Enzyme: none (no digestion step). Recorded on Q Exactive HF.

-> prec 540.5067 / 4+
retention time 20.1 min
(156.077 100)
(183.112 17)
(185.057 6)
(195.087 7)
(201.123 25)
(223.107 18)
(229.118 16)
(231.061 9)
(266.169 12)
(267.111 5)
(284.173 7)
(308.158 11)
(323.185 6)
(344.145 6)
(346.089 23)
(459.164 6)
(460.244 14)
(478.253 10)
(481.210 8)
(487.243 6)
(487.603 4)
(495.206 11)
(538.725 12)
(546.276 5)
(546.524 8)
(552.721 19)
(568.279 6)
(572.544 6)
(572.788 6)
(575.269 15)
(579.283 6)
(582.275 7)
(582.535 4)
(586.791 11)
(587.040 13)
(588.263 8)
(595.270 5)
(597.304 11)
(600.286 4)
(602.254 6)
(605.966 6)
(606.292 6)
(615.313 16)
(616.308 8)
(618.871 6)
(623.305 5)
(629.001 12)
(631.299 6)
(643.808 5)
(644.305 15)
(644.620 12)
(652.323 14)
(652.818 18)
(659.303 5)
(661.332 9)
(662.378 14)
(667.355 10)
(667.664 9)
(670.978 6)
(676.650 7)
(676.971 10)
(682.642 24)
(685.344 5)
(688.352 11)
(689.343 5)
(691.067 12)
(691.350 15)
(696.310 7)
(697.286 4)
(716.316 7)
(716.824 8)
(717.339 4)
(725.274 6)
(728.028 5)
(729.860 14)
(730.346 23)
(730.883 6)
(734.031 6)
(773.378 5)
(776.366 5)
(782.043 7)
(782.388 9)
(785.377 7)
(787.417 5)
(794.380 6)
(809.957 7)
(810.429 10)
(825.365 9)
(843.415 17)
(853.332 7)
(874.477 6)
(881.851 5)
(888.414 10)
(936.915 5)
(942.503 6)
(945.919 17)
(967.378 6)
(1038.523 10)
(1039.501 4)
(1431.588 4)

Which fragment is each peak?
156.077,y1
201.123,a2
682.642,y18^3
346.089,internal-DDD
730.346,y6
652.818,y12-NH3^2
843.415,y7
615.313,y5
229.118,b2
644.305,y17^3
729.860,y13^2
652.323,y12-H2O^2
460.244,y4-H2O
597.304,y11^2
308.158,y5^2
478.253,y4
661.332,y12^2
785.377,y14-H2O^2
284.173,y2
794.380,y14^2
942.503,y8
344.145,b3
605.966,y16^3
459.164,b4
323.185,internal-GHK

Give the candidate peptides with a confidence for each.
* LDDDLEHQGGHVLDHGHKH - firm

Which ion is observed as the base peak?
m/z 156.077, ion y1, the last residue (H), charge 1+.